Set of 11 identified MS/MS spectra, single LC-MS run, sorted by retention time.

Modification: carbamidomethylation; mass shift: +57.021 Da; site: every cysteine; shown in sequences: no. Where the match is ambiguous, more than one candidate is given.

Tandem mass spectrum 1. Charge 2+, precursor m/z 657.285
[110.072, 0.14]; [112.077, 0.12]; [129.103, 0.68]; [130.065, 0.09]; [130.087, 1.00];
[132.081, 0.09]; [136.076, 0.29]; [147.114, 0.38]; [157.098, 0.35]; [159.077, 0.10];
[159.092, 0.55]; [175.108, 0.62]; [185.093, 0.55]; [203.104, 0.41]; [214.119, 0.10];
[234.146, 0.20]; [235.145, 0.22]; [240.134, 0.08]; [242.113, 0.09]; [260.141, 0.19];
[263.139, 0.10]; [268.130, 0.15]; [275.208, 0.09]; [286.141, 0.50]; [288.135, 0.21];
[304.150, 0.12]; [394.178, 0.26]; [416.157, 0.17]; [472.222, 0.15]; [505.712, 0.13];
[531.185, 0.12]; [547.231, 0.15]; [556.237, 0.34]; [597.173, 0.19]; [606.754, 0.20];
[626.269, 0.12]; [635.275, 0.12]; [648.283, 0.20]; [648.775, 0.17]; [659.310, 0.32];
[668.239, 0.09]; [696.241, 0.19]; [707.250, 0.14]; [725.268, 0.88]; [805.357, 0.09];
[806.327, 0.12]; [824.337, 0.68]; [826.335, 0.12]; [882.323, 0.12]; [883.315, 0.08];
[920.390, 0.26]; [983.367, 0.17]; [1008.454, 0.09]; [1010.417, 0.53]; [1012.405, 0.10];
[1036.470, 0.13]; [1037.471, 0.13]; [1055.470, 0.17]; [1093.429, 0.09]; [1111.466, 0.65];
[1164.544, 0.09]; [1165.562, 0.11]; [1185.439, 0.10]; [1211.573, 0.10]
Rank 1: TTTWVGHDCSK + a sodium ion in place of a proton (+21.982 Da) (site open)
Confidence: probable
Next best: none
From protein: Vacuolar sorting protein Vps3844 C-terminal domain-containing protein (CAALFM_C701710WA, A0A1D8PQW4)
Assignments: 130.087: y1-17, 725.268: y6, 824.337: y7, 129.103: y1-18, 1111.466: y9, 175.108: a2, 185.093: b2-18, 159.092: imm W, 1010.417: y8, 286.141: b3-18, 203.104: b2, 147.114: y1, 157.098: int. VG, 556.237: y9^2, 920.390: b8, 394.178: y3, 288.135: int. TW, 648.283: prec-18^2, 606.754: y10^2, 234.146: y2, 260.141: int. TW-28, 648.775: prec-17^2, 472.222: b4-18, 547.231: y9-18^2, 110.072: imm H, 707.250: y6-18, 505.712: y8^2, 304.150: b3, 806.327: y7-18, 531.185: y4, 668.239: y5

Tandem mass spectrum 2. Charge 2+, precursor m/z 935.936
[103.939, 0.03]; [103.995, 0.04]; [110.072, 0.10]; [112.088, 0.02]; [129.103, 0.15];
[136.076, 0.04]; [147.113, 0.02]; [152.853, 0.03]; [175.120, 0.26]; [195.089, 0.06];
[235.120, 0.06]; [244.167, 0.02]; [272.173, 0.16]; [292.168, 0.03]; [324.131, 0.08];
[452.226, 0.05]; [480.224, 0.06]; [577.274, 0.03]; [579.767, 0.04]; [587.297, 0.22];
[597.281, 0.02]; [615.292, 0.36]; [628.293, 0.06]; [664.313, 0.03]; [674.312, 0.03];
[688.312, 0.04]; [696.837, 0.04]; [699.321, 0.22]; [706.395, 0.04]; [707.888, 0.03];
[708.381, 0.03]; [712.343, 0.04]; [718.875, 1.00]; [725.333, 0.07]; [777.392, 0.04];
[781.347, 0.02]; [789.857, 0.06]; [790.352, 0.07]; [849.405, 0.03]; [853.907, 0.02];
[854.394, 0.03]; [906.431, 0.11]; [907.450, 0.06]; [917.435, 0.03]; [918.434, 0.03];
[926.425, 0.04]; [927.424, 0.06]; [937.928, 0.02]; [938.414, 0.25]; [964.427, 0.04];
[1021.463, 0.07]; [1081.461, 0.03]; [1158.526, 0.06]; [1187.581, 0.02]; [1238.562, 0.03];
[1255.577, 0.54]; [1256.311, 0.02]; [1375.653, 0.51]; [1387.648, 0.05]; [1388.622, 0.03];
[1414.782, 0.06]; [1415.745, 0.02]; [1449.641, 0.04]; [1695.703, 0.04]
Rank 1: YKEGHPHDELSTWDR at M+1
Confidence: secure
Next best: none
Modified residues: none; Elemental formula: C82H116N24O27; Calculated monoisotopic mass: 1868.8442 Da; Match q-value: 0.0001; From protein: Uncharacterized protein (CAALFM_C500090CA, A0A1D8PMU4)
Assignments: 1255.577: y10, 615.292: b5, 175.120: y1, 587.297: a5, 906.431: y7, 110.072: imm H, 324.131: int. EGH, 725.333: y12^2, 1021.463: y8, 1158.526: y9, 789.857: y13^2, 628.293: y10^2, 452.226: int. KEGH, 136.076: imm Y, 579.767: y9^2, 926.425: prec-18^2, 777.392: y6, 712.343: b6, 688.312: y11-17^2, 964.427: b8, 1238.562: y10-17, 664.313: y5, 292.168: b2, 577.274: y4, 849.405: b7, 781.347: y13-17^2, 597.281: b5-18, 112.088: imm R-17, 853.907: y14^2

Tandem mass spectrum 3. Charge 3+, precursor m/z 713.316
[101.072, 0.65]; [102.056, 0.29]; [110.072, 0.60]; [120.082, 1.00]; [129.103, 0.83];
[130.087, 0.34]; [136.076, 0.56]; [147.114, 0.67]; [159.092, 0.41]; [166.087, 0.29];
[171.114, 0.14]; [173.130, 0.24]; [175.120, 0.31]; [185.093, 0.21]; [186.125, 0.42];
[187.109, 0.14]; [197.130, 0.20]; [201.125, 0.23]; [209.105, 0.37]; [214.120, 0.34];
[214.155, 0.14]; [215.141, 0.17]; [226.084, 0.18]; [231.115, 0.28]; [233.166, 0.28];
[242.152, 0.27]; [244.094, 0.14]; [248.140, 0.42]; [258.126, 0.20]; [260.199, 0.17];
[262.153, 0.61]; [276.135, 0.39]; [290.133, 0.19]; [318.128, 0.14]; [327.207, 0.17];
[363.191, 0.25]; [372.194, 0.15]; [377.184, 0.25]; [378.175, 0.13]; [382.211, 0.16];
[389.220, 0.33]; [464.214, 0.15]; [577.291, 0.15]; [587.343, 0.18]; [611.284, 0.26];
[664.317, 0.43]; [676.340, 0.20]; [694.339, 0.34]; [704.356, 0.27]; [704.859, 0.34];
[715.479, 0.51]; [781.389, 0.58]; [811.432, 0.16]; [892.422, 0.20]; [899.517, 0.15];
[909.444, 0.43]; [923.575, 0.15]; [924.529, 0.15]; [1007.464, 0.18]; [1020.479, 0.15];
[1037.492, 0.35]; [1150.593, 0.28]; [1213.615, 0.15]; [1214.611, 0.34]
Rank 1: QLSAWGEDNEDDISDVTDK at M+1
Confidence: probable
Next best: none
Modified residues: none; Elemental formula: C88H133N23O39; Calculated monoisotopic mass: 2135.9131 Da; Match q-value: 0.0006; From protein: Lipid-binding protein (PIL1, A0A1D8PDD1)
Assignments: 129.103: y1-18, 147.114: y1, 101.072: a1, 664.317: y6, 159.092: imm W, 130.087: y1-17, 102.056: imm E, 242.152: b2, 363.191: y3, 892.422: y8, 1007.464: y9, 382.211: b4-18, 577.291: y5, 214.155: a2

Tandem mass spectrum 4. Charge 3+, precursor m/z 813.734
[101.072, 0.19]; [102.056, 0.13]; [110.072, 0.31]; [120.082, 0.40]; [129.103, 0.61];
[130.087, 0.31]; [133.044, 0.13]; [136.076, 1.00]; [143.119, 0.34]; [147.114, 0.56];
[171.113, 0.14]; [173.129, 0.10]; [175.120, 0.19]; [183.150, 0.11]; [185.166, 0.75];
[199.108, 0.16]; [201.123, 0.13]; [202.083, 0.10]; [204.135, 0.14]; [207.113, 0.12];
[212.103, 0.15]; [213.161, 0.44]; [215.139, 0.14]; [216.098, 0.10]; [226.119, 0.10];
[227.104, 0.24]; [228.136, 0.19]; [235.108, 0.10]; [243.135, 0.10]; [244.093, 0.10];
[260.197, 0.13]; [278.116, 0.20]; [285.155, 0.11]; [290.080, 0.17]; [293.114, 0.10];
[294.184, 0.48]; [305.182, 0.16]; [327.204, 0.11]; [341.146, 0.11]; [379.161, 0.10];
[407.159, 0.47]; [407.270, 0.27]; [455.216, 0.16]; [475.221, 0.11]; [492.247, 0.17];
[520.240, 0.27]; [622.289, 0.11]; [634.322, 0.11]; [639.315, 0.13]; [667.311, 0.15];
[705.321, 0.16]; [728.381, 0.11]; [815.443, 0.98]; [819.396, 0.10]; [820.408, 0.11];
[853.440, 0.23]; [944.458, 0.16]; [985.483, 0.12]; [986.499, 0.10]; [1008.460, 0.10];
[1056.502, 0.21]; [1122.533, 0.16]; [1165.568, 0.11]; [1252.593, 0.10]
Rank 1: VINPEIDEYDKHGTMCLYIK at M+1
Confidence: probable
Next best: none
Modified residues: only the fixed ones; Elemental formula: C108H168N26O34S2; Calculated monoisotopic mass: 2437.1658 Da; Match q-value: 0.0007; From protein: Oxidoreductase (CAALFM_C502740WA, Q5AG85)
Assignments: 136.076: imm Y, 185.166: a2, 129.103: y1-18, 147.114: y1, 213.161: b2, 110.072: imm H, 130.087: y1-17, 1056.502: y17^2, 455.216: int. PEID, 1122.533: y9, 260.197: y2, 102.056: imm E, 133.044: imm C(cam), 985.483: y8, 327.204: b3, 341.146: int. NPE, 1008.460: b17^2

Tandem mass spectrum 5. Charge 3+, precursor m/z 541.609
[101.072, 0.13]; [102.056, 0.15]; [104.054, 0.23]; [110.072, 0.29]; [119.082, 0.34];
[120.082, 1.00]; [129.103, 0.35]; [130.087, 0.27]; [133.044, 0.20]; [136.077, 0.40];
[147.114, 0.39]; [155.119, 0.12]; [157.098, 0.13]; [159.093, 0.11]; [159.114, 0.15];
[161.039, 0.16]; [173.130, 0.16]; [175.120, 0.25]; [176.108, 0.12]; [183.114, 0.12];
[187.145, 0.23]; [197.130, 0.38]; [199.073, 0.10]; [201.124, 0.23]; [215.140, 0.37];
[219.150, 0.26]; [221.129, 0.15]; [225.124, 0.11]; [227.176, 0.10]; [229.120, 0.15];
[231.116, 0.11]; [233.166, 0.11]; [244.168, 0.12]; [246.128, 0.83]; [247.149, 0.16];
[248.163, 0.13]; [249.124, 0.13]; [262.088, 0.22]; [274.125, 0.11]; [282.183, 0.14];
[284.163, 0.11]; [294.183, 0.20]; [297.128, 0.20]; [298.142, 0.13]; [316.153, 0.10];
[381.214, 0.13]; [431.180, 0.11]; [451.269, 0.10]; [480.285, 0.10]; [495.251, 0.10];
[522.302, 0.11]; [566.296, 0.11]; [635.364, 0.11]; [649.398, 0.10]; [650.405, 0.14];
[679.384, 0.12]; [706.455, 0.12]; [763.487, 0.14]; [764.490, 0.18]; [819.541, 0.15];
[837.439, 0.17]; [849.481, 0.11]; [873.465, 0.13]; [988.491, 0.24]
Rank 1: CIFTLN(deam)GHLDYIR
Confidence: probable
Next best: none
Modified residues: deamidation on N6; Elemental formula: C73H111N19O21S; Calculated monoisotopic mass: 1621.7923 Da; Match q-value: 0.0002; From protein: Coatomer subunit alpha (CAALFM_C301720CA, A0A1D8PJB0)
Assignments: 120.082: imm F, 246.128: a2, 136.077: imm Y, 110.072: imm H, 175.120: y1, 988.491: y8, 133.044: a1, 873.465: y7, 679.384: y5, 274.125: b2, 566.296: y4, 451.269: y3

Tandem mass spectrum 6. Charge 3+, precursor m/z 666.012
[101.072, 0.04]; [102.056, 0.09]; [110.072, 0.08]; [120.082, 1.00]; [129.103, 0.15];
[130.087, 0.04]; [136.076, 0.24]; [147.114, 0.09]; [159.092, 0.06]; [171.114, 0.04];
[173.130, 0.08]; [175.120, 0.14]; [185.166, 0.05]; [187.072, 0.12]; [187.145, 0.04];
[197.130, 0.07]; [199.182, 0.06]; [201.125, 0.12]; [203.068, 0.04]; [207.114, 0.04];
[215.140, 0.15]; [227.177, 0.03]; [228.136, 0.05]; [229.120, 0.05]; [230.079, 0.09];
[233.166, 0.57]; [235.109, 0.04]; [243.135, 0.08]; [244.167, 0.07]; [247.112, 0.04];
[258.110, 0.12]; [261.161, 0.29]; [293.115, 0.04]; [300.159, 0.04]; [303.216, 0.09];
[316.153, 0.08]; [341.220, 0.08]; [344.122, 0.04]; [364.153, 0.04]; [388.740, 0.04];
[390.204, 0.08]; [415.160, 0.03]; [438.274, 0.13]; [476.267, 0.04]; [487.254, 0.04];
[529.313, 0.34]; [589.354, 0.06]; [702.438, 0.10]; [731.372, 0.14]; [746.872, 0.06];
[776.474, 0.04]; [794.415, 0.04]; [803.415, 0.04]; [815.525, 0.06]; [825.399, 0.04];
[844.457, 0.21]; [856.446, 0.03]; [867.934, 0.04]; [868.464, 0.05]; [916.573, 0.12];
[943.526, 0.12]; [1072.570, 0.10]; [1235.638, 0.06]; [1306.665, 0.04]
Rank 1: FLEIGEAYEVLSDPEKR at M+1
Confidence: secure
Next best: none
Modified residues: none; Elemental formula: C90H139N21O30; Calculated monoisotopic mass: 1993.9997 Da; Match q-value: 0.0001; From protein: DnaJ-related protein SCJ1 (CAALFM_C601460CA, A0A1D8PPM1)
Assignments: 120.082: imm F, 233.166: a2, 529.313: y4, 261.161: b2, 136.076: imm Y, 844.457: y7, 215.140: int. LE-28, 731.372: y6, 175.120: y1, 201.125: int. LS, 258.110: int. GEA, 187.072: int. GE, 943.526: y8, 1072.570: y9, 303.216: y2, 102.056: imm E, 243.135: int. LE, 390.204: b3, 173.130: int. LS-28, 316.153: int. LSD, 1235.638: y10, 746.872: y13^2, 229.120: int. EV, 207.114: int. AY-28, 803.415: y14^2, 293.115: int. YE, 171.114: int. IG, 235.109: int. AY, 203.068: int. SD, 794.415: y14-18^2, 364.153: int. EAY, 867.934: y15^2, 1306.665: y11, 300.159: int. EIG

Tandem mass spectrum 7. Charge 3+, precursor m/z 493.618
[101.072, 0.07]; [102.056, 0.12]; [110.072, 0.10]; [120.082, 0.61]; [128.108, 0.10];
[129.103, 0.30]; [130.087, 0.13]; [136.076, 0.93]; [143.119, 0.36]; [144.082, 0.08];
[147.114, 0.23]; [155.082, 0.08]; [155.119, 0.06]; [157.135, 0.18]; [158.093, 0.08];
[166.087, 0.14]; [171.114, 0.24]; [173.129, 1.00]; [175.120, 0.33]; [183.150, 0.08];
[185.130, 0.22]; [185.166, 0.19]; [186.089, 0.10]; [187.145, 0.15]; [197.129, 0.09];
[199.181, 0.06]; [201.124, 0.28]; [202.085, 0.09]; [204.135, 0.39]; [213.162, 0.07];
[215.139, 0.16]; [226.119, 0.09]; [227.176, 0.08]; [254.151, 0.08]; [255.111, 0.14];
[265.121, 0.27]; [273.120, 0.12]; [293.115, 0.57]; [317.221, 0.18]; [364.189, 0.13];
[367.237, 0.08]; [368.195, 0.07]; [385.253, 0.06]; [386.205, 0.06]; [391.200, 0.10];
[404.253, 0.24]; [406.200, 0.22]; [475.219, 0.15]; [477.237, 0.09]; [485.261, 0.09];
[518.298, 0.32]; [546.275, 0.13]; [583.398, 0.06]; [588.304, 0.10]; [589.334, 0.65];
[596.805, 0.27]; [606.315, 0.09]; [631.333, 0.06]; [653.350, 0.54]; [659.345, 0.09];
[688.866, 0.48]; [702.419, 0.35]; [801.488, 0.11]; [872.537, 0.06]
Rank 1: SIYELAVIANSLGK at M+1
Confidence: secure
Next best: none
Modified residues: none; Elemental formula: C67H112N16O21; Calculated monoisotopic mass: 1476.8188 Da; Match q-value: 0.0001; From protein: Protein kinase (ABC1, A0A1D8PCI9)
Assignments: 173.129: a2, 136.076: imm Y, 589.334: y6, 293.115: int. YE, 204.135: y2, 143.119: int. AV-28, 702.419: y7, 518.298: y5, 129.103: y1-18, 201.124: b2, 265.121: int. YE-28, 404.253: y4, 171.114: int. AV, 147.114: y1, 406.200: int. IYE, 185.130: int. LA, 185.166: int. VI-28, 157.135: int. LA-28, 317.221: y3, 475.219: b4-18, 255.111: int. ANS-18, 130.087: y1-17, 364.189: b3, 273.120: int. ANS, 102.056: imm E, 801.488: y8, 186.089: int. AN, 588.304: b5-18, 606.315: b5, 477.237: int. YELA, 202.085: int. NS, 659.345: b6-18, 158.093: int. AN-28, 213.162: int. VI, 386.205: int. IANS

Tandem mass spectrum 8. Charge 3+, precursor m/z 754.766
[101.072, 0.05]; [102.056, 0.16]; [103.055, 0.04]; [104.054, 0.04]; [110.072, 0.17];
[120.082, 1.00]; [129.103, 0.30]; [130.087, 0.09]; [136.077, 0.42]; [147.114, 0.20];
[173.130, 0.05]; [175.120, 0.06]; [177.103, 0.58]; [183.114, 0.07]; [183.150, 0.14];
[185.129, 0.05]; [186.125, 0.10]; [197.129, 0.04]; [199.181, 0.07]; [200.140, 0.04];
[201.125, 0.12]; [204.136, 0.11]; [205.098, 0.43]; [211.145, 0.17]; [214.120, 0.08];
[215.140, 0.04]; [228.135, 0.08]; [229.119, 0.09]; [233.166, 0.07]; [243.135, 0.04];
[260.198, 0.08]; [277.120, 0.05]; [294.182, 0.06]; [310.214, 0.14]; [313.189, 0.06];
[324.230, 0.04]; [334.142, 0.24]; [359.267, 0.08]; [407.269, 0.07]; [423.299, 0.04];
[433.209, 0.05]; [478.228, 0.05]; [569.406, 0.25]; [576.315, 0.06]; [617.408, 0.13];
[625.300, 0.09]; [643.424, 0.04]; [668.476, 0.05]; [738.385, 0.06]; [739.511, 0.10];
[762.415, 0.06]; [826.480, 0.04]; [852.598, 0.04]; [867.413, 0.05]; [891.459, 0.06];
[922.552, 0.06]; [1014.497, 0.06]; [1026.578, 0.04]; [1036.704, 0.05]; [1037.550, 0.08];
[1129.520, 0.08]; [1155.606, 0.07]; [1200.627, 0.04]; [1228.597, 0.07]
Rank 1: GFEVIDALHENPSIAVPIVLK at M+1
Confidence: probable
Next best: none
Modified residues: none; Elemental formula: C105H169N25O30; Calculated monoisotopic mass: 2260.2467 Da; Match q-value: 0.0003; From protein: Transcriptional regulator (SIN3, A0A1D8PCC3)
Assignments: 120.082: imm F, 177.103: a2, 205.098: b2, 129.103: y1-18, 569.406: y5, 334.142: b3, 147.114: y1, 211.145: int. PI, 110.072: imm H, 102.056: imm E, 310.214: int. VPI, 183.150: int. PI-28, 201.125: int. SI, 739.511: y7, 130.087: y1-17, 229.119: int. EV, 359.267: y3, 260.198: y2, 183.114: int. SI-18, 173.130: int. SI-28, 433.209: b4, 668.476: y6, 277.120: int. FE, 185.129: int. AL, 423.299: int. PIVL, 852.598: y8, 197.129: int. VP

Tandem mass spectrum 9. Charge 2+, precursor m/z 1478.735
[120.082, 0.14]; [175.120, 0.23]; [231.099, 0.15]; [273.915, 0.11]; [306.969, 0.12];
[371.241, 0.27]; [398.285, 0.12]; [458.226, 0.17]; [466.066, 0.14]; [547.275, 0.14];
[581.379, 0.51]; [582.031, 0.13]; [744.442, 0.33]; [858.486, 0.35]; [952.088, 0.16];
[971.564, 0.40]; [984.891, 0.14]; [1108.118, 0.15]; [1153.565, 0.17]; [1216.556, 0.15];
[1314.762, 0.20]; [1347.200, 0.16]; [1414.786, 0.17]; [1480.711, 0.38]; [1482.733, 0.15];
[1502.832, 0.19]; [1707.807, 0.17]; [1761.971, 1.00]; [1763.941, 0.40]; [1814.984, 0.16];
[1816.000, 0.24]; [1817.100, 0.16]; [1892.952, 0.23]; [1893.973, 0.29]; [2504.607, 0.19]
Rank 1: TELNFNNNDMPYSTATAVLNYPLPVR at M+2
Confidence: probable
Next best: none
Modified residues: none; Elemental formula: C131H200N34O42S; Calculated monoisotopic mass: 2953.4280 Da; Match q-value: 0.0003; From protein: B30.2/SPRY domain-containing protein (CAALFM_C703890CA, A0A1D8PRG7)
Assignments: 1761.971: y16, 581.379: y5, 971.564: y8, 858.486: y7, 744.442: y6, 371.241: y3, 175.120: y1, 458.226: b4, 231.099: b2, 120.082: imm F

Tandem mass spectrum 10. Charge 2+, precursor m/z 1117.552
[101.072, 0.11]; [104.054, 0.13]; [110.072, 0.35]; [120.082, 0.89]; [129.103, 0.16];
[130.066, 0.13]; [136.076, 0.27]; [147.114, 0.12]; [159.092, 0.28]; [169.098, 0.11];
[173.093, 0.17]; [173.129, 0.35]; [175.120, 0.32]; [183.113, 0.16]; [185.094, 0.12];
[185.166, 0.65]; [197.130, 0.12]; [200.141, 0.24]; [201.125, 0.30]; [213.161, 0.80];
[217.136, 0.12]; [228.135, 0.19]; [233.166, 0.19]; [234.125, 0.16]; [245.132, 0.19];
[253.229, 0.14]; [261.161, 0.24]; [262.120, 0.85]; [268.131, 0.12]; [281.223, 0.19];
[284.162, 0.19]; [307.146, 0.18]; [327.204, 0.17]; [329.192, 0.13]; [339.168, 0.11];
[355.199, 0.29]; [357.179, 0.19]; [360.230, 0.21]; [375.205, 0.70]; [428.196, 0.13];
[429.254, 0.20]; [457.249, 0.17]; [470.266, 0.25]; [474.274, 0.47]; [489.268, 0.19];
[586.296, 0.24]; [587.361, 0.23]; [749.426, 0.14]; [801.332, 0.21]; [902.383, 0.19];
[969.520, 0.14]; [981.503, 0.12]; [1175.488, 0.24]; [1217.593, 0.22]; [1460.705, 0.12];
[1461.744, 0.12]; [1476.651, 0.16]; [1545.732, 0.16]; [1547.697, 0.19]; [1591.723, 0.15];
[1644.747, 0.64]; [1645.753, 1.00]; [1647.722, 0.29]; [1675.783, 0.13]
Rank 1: VIFNIPSTAISWTAYEMCK at M+3
Confidence: secure
Next best: none
Modified residues: only the fixed ones; Elemental formula: C102H155N23O29S2; Calculated monoisotopic mass: 2230.0802 Da; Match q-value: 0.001; From protein: Mitochondrial thiamine pyrophosphate carrier 1 (MRS4, Q5A2T7)
Assignments: 1645.753: y14 iso1, 120.082: imm F, 213.161: b2, 375.205: int. IFN, 185.166: a2, 1644.747: y14, 474.274: b4, 159.092: imm W, 136.076: imm Y, 470.266: int. PSTAI, 1175.488: y9, 587.361: b5, 360.230: b3, 801.332: y6, 357.179: int. PSTA, 902.383: y7, 1547.697: y13, 307.146: y2, 457.249: b4-17, 129.103: y1-18, 104.054: imm M, 147.114: y1

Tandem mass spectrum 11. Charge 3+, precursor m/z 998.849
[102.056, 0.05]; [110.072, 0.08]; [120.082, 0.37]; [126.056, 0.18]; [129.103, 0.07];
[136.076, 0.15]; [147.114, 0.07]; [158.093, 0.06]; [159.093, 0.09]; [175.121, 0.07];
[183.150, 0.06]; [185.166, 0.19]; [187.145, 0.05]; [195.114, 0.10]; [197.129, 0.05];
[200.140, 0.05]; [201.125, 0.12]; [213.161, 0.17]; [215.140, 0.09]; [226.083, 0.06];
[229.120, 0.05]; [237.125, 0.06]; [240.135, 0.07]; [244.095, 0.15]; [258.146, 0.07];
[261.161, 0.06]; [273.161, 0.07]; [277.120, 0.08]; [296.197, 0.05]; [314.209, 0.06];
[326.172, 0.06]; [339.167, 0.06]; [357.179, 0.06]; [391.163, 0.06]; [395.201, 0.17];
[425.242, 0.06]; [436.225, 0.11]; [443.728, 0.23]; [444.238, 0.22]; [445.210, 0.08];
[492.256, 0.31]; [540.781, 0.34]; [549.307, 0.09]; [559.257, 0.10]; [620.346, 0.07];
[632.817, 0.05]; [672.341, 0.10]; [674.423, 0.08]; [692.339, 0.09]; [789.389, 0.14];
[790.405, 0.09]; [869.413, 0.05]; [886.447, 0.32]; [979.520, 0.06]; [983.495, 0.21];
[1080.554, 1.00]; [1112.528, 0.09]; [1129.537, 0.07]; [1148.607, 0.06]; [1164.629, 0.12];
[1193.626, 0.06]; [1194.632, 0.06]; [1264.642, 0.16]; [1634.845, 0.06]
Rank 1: LGSLFTFFSEPAFENLLPPPPPEQYR at M+1
Confidence: probable
Next best: none
Modified residues: none; Elemental formula: C144H205N31O39; Calculated monoisotopic mass: 2992.5011 Da; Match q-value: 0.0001; From protein: Mitochondrial import inner membrane translocase subunit TIM50 (TIM50, Q59W44)
Assignments: 1080.554: y9, 120.082: imm F, 540.781: y9^2, 886.447: y7, 492.256: y8^2, 443.728: y7^2, 983.495: y8, 395.201: y6^2, 136.076: imm Y, 244.095: int. EN, 789.389: y6, 201.125: int. SL, 195.114: int. PP, 559.257: int. PAFEN, 672.341: int. PAFENL, 692.339: y5, 445.210: int. EPAF, 277.120: int. FE, 258.146: b3, 175.121: y1, 240.135: b3-18, 1194.632: y10 iso1, 226.083: int. EN-18, 357.179: int. ENL, 1193.626: y10, 261.161: int. LF, 339.167: int. ENL-18, 391.163: int. FEN, 158.093: y1-17, 102.056: imm E, 869.413: y7-17

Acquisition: The sample under study is from Candida albicans. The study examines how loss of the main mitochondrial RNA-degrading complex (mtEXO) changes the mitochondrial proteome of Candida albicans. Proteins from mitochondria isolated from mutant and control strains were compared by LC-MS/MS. Sample conditions: material: isolated mitochondria; extract: FASP trypsin digest. Digestion of the proteins employed trypsin. Instrument and fragmentation method: LTQ Orbitrap Elite, HCD.